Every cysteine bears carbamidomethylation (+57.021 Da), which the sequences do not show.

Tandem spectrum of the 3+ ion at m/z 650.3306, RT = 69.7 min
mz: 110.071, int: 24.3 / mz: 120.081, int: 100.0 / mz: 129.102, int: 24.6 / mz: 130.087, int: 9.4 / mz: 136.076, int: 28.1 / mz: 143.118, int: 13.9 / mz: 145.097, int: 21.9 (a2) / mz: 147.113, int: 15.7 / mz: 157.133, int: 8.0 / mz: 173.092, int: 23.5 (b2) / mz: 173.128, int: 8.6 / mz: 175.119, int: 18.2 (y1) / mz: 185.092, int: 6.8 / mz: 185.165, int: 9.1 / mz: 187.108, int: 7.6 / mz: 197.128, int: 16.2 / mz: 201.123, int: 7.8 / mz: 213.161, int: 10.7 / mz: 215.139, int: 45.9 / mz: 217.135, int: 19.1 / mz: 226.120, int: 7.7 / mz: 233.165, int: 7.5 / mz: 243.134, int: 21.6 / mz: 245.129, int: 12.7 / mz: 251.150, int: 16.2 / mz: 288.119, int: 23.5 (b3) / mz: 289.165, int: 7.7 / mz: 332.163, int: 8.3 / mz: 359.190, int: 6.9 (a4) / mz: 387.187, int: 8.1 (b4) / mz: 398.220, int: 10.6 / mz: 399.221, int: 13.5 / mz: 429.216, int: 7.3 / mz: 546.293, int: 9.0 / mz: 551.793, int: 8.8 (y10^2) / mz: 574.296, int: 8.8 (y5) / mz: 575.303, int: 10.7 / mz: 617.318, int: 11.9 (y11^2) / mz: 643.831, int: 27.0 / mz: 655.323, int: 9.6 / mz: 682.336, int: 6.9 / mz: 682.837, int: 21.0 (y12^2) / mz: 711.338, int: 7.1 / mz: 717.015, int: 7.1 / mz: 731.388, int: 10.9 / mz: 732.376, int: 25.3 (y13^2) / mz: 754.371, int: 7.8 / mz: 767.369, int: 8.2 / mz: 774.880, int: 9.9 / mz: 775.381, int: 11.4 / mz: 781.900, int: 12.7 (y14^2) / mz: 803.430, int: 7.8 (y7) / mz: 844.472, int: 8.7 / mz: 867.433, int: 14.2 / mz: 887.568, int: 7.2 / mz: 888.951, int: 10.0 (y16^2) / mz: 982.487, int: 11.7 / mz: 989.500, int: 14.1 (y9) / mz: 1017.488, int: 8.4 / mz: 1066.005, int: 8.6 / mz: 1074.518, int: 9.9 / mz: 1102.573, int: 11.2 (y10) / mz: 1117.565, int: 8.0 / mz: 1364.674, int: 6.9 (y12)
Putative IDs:
1. TADVVVMMLDATKGDVQR 99%
PTMs: none; Molecular formula: C81H141N23O28S2; Error: -3.0 ppm; Order taken from the database: T1-A2, D10-A11, T12-K13, G14-Q17

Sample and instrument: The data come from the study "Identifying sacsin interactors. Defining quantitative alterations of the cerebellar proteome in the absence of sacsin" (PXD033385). Species in the dataset: Homo sapiens and Mus musculus. Mouse cerebellum lysed in 8 M urea, in-solution trypsin digestion, label-free nLC-ESI-MS/MS on Orbitrap Exploris 480; sacsin immunoprecipitation eluates from differentiated SH-SY5Y cells analysed on Q Exactive HF. Conditions of this sample: strain: C57BL/6; material: cerebellum; genotype: Sacs knockout; extract: whole tissue lysate (8 M urea); method: Orbitrap Exploris 480. Protein digestion was performed with trypsin. Fragmentation = HCD.